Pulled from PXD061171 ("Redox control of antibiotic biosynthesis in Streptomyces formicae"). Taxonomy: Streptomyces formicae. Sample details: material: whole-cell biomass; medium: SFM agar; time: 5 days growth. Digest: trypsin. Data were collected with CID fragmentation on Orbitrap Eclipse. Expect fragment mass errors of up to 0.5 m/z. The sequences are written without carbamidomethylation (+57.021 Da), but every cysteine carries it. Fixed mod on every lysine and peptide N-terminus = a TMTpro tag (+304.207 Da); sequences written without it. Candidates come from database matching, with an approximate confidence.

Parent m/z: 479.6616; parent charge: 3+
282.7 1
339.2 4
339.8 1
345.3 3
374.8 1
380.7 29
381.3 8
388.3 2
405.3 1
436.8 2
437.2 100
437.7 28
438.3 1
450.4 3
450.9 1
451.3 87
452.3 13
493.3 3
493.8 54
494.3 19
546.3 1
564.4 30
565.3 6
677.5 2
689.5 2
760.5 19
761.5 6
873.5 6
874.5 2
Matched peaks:
437.2 b_6(2+)
451.3 y_1
493.8 b_7(2+)
564.4 y_2
380.7 b_5(2+)
760.5 b_5
452.3 y_1 iso1
761.5 b_5 iso1
873.5 b_6
565.3 y_2 iso1
339.2 y_3(2+)
345.3 b_4(2+)
874.5 b_6 iso1
677.5 y_3
689.5 b_4
Sequences that fit:
1. ASILALLK: uncertain
2. ASLLAILK: uncertain
3. TQLLLLK: outside chance